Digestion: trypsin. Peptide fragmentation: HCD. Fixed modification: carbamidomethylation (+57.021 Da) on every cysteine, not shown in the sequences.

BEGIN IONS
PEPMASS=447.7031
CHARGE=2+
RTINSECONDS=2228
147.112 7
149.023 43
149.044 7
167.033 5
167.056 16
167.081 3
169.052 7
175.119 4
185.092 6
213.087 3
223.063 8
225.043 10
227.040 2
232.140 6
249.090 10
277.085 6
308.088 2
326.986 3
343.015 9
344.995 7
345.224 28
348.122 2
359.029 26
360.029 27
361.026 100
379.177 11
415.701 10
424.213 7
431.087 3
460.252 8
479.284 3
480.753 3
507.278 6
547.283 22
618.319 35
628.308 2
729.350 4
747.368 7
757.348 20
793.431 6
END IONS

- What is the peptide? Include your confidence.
  M[Oxidation]EASDLGR
Estimated confidence: 99%

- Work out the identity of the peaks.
  175.119 → y1
213.087 → b2-CH4SO
232.140 → y2
249.090 → a2
277.085 → b2
345.224 → y3
348.122 → b3
415.701 → prec-CH4SO++
460.252 → y4
547.283 → y5
618.319 → y6
729.350 → y7-H2O
747.368 → y7

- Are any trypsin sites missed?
  Missed sites: 0.

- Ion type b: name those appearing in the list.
  b2 and b3.

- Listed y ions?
  y1, y2, y3, y4, y5, y6 and y7.